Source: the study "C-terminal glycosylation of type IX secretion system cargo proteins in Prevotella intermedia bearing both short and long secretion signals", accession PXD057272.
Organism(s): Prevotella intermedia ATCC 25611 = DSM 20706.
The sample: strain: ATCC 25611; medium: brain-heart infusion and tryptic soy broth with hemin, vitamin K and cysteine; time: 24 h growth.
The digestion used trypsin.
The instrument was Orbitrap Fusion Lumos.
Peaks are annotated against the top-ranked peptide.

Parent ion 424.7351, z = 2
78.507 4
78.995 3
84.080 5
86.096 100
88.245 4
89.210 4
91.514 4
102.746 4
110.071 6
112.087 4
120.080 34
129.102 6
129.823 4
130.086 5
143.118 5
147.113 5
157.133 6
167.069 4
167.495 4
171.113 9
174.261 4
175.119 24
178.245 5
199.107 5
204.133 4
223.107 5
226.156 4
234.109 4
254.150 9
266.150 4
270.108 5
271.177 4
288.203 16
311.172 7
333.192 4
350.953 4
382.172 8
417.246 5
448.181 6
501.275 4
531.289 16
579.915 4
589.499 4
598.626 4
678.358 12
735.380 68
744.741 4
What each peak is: 175.12 y1 +R | 288.20 y2 +I | 417.25 y3 +E | 531.29 y4 +N | 266.15 y4++ | 678.36 y5 +F | 735.38 y6 +G | 171.11 b2 +IG | 271.18 y2-NH3 | 143.12 a2 | 448.18 int. GFNE | 86.10 immonium L/I | 112.09 immonium R-NH3 | 120.08 immonium F
Proposed sequence: IGFNEIR
How sure: 99%
Modifications: none
Error: +0.5 ppm
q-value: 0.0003
Order taken from the database: none